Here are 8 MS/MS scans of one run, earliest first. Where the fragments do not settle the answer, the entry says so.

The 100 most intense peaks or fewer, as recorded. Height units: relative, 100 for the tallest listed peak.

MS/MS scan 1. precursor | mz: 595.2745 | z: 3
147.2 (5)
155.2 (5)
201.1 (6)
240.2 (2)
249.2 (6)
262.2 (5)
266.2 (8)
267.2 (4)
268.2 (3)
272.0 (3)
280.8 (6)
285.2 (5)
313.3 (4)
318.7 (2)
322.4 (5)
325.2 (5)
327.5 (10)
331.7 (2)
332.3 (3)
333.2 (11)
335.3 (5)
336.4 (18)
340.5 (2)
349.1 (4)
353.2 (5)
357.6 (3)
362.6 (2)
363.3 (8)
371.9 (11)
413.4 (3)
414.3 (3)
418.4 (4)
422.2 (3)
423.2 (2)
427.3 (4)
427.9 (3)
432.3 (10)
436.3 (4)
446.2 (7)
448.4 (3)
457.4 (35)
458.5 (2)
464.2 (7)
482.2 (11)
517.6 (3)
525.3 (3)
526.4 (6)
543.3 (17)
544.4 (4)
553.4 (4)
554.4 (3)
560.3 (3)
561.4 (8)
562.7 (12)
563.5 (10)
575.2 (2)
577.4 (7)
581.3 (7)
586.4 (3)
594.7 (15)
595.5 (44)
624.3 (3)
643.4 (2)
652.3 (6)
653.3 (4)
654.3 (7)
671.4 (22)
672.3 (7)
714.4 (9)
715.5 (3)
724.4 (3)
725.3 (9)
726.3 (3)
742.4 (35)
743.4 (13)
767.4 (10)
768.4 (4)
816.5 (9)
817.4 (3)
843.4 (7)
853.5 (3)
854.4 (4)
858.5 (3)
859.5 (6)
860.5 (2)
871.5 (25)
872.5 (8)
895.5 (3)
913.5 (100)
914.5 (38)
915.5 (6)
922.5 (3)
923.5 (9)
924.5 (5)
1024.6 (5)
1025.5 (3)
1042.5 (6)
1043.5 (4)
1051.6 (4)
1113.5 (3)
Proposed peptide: unidentified
Neutral mass: 1782.802 Da

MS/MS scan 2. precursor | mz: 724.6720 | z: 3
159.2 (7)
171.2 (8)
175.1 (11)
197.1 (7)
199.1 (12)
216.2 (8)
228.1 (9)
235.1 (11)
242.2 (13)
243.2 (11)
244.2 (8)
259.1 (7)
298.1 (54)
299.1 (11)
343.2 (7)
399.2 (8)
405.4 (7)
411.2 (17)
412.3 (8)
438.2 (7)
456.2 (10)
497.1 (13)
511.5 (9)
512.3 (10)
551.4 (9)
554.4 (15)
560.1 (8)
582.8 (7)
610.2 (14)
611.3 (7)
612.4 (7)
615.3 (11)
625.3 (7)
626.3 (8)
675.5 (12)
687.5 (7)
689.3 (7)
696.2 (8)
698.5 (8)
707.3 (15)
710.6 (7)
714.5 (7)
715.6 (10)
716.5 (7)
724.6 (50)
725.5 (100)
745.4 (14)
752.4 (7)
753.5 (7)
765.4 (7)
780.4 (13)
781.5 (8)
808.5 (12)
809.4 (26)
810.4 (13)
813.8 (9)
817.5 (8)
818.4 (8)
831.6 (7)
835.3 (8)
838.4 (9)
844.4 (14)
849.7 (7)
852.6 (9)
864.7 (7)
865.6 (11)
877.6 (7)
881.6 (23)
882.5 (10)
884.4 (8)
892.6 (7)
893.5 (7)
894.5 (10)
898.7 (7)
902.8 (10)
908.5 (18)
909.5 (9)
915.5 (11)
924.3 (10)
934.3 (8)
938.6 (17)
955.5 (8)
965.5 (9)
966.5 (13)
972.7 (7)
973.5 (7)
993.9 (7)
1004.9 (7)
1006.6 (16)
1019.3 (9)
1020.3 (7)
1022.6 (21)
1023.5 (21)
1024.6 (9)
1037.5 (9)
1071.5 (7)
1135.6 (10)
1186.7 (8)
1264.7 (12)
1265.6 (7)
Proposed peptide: AGLTNWHAGNIEVGHGM(+15.99)IC(+47.98)K
Chance of being right: 50%
Neutral mass: 2170.994 Da
Fragment ions: 298.1 y2; 809.4 y7; 881.6 b17²⁺; 1022.6 b10 or y18²⁺; 908.5 b9 or y8; 411.2 y3; 780.4 b7; 242.2 b3; 810.4 y7+i; 1264.7 y11 or b12; 615.3 y5; 915.5 y16²⁺; 1135.6 b11; 1037.5 y9; 781.5 b7+i; 765.4 y14²⁺; 159.2 imm(W); 343.2 b4; 625.3 b6-H2O; 752.4 y6

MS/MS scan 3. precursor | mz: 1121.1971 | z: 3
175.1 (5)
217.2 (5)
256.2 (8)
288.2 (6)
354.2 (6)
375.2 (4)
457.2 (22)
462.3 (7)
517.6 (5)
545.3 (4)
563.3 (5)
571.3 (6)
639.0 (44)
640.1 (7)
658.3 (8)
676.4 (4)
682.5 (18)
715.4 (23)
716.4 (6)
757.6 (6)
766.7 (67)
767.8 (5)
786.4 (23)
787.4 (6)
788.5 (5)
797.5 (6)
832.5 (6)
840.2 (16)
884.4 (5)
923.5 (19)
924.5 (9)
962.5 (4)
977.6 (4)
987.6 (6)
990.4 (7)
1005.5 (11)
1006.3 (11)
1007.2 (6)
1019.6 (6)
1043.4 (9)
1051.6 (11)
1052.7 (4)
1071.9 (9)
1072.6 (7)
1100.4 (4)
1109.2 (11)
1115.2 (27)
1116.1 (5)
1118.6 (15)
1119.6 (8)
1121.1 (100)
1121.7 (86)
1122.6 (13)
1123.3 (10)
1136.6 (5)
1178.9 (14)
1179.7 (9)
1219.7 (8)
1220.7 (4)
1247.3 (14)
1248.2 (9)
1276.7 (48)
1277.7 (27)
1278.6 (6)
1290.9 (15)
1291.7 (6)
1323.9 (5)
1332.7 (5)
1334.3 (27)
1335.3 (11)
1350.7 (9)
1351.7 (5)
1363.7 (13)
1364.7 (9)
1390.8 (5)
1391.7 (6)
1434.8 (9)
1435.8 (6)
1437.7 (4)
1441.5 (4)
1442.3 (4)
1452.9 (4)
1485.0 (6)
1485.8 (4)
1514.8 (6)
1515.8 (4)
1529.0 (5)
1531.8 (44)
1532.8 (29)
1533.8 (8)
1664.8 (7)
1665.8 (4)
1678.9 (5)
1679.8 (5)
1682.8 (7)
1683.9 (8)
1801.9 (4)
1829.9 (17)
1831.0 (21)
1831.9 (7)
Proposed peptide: FSASSTLSSHITMSSSAFPASPKQHAGSNPGQR with an M+1 precursor
Chance of being right: 35%
Other contenders: FSASSTLSSHITMSSSAFPASPKQ(+0.98)HAGSNPGQR 15%
The extra dalton could be deamidation or an isotope peak.
Neutral mass: 3360.569 Da (M+1 peak)
Fragment ions for the leading candidate: 766.7 y15²⁺; 1276.7 y12; 1531.8 y15; 639.0 y12²⁺; 1532.8 y15+i; 1277.7 y12+i; 1334.3 y26²⁺; 1115.2 p-H2O³⁺; 786.4 y8; 715.4 y7; 457.2 y4; 1831.0 b18+i; 923.5 y9; 682.5 y13²⁺; 1829.9 b18; 840.2 y16²⁺; 1118.6 b11; 1290.9 y25²⁺; 1247.3 y24²⁺; 1178.9 y23²⁺; 1363.7 y13; 1005.5 b10; 1051.6 y10; 924.5 y9+i; 1434.8 y14; 1364.7 y13+i; 1071.9 y32³⁺ or y21²⁺; 1350.7 b13; 1219.7 b12 or b24²⁺; 1119.6 b11+i; 1683.9 b17+i; 658.3 y6; 1682.8 b17; 1664.8 b17-H2O; 571.3 y5; 987.6 b10-H2O; 787.4 y8+i; 288.2 b3-H2O; 797.5 b16-H2O²⁺; 1485.0 y29²⁺; 1514.8 y15-NH3; 1435.8 y14+i; 716.4 y7+i; 1390.8 y27²⁺; 1323.9 b26²⁺; 217.2 b2-H2O; 175.1 y1; 1351.7 b13+i; 1678.9 y16; 563.3 b6-H2O; 1679.8 y16+i; 1332.7 b13-H2O; 1665.8 b17-H2O+i; 375.2 b4-H2O; 977.6 a10; 1052.7 y10+i; 1515.8 y15-NH3+i; 962.5 y19²⁺; 1452.9 b29²⁺; 1441.5 y28²⁺; 1437.7 b14

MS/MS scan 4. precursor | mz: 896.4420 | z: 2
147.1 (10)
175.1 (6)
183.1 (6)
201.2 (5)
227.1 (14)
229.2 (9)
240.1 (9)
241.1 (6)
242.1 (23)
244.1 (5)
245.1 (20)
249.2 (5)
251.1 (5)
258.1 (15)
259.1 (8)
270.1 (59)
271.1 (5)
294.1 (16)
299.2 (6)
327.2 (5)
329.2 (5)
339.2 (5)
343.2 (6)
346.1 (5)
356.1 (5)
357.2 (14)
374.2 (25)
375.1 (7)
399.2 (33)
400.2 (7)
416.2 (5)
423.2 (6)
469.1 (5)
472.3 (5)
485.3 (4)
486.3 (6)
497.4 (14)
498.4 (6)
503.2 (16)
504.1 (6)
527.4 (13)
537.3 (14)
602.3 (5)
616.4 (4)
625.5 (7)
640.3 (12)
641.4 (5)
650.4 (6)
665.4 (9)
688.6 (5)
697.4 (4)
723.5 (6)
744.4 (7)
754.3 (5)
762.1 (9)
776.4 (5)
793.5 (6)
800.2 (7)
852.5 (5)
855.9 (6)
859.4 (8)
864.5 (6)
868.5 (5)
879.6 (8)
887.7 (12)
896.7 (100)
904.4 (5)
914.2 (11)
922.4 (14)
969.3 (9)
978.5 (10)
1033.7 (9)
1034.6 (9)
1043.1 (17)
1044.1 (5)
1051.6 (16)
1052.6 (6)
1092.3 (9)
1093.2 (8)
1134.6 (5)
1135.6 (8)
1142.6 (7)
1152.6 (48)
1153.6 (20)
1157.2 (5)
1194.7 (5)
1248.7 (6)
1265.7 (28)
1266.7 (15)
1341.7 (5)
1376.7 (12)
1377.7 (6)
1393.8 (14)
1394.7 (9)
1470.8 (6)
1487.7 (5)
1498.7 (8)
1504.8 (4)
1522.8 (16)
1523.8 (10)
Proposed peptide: (+27.99)-AAVEQLTEEQKNEFK
Chance of being right: 90%
Modified residues: formylation on the N-terminus | Explained intensity: 47% | Protein match: Troponin C, slow skeletal and cardiac muscles (TNNC1, P63316) | Position in protein: 7-21 | Neutral mass: 1790.869 Da | Stretches of unproven order: A1-V3
Fragment ions: 270.1 b3; 1152.6 y9; 399.2 b4; 1265.7 y10; 242.1 a3; 1153.6 y9+i; 1522.8 y12; 294.1 y2; 1051.6 y8; 1266.7 y10+i; 922.4 y7; 537.3 y4; 1393.8 y11; 527.4 b5; 640.3 b6; 887.7 p-H2O²⁺; 1376.7 y11-NH3; 147.1 y1; 1523.8 y12+i; 1394.7 y11+i; 762.1 y12²⁺; 665.4 y5; 1498.7 b13; 1135.6 y9-NH3; 400.2 b4+i; 793.5 y6; 1248.7 y10-NH3; 1470.8 a13; 1052.6 y8+i; 423.2 y3; 1377.7 y11-NH3+i; 723.5 b7-H2O; 852.5 b8-H2O; 1134.6 y9-H2O; 641.4 b6+i; 1341.7 a12; 1504.8 y12-H2O; 697.4 y11²⁺

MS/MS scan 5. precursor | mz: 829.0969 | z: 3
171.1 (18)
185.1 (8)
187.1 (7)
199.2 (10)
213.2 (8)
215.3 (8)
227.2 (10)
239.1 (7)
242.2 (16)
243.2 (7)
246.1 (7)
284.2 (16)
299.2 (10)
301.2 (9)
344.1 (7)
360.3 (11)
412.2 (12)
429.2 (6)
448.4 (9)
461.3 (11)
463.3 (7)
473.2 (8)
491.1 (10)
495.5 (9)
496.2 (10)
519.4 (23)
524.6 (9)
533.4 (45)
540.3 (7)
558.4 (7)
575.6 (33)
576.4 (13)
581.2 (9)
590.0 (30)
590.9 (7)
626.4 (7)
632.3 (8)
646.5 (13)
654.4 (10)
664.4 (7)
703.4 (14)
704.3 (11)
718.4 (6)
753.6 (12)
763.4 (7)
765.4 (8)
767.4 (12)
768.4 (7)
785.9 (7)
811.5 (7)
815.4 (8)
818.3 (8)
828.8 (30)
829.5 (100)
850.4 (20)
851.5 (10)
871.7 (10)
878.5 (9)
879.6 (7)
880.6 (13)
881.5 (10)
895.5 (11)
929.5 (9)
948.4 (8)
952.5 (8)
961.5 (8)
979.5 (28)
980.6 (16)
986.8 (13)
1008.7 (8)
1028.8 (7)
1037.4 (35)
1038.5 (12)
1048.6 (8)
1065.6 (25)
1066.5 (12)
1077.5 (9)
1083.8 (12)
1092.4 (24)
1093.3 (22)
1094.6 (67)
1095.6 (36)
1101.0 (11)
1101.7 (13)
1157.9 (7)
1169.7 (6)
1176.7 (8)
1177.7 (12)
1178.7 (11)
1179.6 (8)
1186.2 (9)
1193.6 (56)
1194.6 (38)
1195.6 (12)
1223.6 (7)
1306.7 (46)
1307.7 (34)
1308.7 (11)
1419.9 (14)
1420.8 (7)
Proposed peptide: LGIQTDDKGHIIVDEFQNTNVK with an M+1 precursor
Chance of being right: 90%
Modified residues: none | Explained intensity: 49% | Protein match: Glutathione reductase, mitochondrial (GSR, P00390) | Position in protein: 347-368 | Neutral mass: 2484.269 Da (M+1 peak) | Stretches of unproven order: K8-H10, Q17-N18
Fragment ions: 1094.6 y9; 1193.6 y10; 1306.7 y11; 533.4 b10²⁺; 1194.6 y10+i; 1095.6 y9+i; 1037.4 y18²⁺; 1307.7 y11+i; 590.0 b11²⁺; 979.5 y8; 1065.6 b10; 850.4 y7; 171.1 b2; 980.6 y8+i; 284.2 b3; 703.4 y6; 1419.9 y12; 986.8 y17²⁺; 646.5 b12²⁺; 753.6 b14²⁺; 1066.5 b10+i; 412.2 b4; 360.3 y3; 461.3 y4; 871.7 y15²⁺; 851.5 y7+i; 1077.5 y9-NH3; 1186.2 y21²⁺; 1048.6 b10-NH3; 818.3 b15²⁺; 961.5 y8-H2O; 1420.8 y12+i; 1157.9 y20²⁺; 246.1 y2; 558.4 y5-NH3; 1169.7 b21²⁺

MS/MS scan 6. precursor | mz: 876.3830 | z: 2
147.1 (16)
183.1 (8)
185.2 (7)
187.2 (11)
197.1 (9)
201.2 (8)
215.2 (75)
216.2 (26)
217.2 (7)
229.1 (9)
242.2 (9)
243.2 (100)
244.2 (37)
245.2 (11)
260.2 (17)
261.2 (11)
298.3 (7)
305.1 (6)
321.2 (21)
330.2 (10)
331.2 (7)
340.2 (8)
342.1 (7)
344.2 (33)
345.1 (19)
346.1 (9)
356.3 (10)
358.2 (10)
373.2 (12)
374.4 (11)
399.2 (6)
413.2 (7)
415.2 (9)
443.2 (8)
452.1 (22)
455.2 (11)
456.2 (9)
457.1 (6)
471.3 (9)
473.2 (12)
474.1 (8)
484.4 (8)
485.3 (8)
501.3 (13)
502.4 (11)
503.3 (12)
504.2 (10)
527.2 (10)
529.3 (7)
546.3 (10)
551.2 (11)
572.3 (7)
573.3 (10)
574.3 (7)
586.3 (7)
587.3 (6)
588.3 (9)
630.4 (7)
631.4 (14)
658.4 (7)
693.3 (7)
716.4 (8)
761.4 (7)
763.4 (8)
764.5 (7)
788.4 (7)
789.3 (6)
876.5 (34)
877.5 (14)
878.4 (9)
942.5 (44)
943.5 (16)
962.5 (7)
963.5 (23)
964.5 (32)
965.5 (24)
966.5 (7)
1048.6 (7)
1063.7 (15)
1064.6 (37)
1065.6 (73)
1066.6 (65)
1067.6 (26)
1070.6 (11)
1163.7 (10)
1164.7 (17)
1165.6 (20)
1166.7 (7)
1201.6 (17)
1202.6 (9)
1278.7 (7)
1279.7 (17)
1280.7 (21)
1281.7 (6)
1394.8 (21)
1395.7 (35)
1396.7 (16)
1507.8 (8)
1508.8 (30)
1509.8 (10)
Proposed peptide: RSISC(+57.02)PSC(+57.02)NGQADGNK with an M+1 precursor
Chance of being right: 30%
Neutral mass: 1750.751 Da (M+1 peak)
Fragment ions: 243.2 y2-H2O; 963.5 y9; 1394.8 y13; 147.1 y1; 415.2 y4-H2O; 1507.8 y14; 340.2 b3-NH3; 586.3 b5-H2O; 788.4 b7

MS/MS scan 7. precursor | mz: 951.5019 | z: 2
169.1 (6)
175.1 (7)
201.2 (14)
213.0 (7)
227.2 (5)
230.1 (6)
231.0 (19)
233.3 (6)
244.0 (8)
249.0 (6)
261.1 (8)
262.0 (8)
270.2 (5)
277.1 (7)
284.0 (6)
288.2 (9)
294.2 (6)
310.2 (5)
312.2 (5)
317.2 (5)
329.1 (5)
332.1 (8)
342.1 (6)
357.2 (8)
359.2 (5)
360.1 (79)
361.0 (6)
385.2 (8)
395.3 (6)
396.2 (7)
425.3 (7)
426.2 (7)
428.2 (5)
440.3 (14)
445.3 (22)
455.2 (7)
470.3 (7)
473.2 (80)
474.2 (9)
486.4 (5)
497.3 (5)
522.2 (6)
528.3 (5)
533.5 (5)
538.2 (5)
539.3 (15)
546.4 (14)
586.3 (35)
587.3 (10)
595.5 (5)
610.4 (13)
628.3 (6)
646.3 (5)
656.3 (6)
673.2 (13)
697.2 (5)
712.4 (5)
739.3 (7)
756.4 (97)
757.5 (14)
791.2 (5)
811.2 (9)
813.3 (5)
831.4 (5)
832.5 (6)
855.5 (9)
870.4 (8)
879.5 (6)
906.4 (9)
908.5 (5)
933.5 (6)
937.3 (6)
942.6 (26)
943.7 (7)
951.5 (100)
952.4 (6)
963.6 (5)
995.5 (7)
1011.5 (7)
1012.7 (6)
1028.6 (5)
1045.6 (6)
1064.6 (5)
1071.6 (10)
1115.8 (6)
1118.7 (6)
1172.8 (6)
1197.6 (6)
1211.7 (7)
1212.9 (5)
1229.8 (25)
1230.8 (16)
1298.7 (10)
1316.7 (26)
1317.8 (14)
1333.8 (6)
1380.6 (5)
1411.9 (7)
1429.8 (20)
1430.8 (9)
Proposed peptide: (+27.99)-MAEILSGTESVPLTQVAK
Chance of being right: 85%
Modified residues: formylation on the N-terminus | Explained intensity: 52% | Protein match: Titin (TTN, Q8WZ42) | Position in protein: 32842-32859 | Neutral mass: 1900.989 Da | Stretches of unproven order: M1-A2, G7-T8, E9-S10, P12-L13, V16-K18
Fragment ions: 756.4 y7; 473.2 b4; 360.1 b3; 586.3 b5; 1316.7 y13; 1229.8 y12; 445.3 y4; 1429.8 y14; 231.0 b2; 1230.8 y12+i; 757.5 y7+i; 546.4 y5; 1317.8 y13+i; 201.2 y2-NH3; 587.3 b5+i; 1071.6 y10; 1298.7 y13-H2O; 474.2 b4+i; 1430.8 y14+i; 855.5 y8; 332.1 a3; 455.2 b4-H2O; 213.0 b2-H2O; 739.3 y7-NH3; 1211.7 y12-H2O; 361.0 b3+i; 342.1 b3-H2O; 1212.9 y12-H2O+i; 831.4 b8; 528.3 y5-H2O; 317.2 y3; 712.4 b7-H2O; 813.3 b8-H2O

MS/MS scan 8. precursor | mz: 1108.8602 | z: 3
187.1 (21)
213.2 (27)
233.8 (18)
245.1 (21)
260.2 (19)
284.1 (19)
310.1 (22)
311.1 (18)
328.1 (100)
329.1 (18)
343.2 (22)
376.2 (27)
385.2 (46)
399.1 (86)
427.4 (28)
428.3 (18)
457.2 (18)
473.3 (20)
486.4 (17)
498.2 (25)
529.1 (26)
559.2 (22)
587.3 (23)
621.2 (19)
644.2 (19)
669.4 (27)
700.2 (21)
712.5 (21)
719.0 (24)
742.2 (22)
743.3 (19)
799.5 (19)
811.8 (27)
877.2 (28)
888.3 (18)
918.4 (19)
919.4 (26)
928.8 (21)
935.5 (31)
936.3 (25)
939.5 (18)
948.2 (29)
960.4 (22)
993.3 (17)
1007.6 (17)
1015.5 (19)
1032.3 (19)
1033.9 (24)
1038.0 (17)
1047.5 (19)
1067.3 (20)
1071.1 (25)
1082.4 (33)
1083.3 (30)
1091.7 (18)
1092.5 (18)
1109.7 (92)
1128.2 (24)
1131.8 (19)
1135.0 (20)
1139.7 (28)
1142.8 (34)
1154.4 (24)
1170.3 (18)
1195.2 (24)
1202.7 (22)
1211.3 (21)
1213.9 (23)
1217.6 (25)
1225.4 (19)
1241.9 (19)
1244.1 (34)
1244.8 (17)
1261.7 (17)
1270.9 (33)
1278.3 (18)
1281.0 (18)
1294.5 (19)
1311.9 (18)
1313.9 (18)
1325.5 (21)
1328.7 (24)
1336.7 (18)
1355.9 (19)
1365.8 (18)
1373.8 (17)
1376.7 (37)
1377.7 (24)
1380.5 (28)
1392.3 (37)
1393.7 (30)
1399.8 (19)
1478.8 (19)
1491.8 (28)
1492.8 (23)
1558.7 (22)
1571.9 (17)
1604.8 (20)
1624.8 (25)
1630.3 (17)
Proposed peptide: VDIVAINDPFIDLNYM(+15.99)VYMFQYDSTHGK
Chance of being right: 80%
Neutral mass: 3323.559 Da
Fragment ions: 328.1 b3; 1376.7 y11; 1082.4 y9; 935.5 y8; 427.4 b4; 498.2 b5; 1377.7 y11+i; 310.1 b3-H2O; 187.1 a2 or y2-NH3; 918.4 y8-NH3; 644.2 y6

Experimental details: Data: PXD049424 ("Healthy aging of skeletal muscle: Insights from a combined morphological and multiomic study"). The sample is from Homo sapiens. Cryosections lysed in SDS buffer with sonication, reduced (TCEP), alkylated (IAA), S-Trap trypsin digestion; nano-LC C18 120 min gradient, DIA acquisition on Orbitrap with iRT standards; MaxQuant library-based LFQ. Peptides were generated by digestion with trypsin. Fragmentation was carried out by HCD, with Orbitrap Fusion Lumos as the instrument. Fragment masses are of low resolution, good to about 0.5 m/z.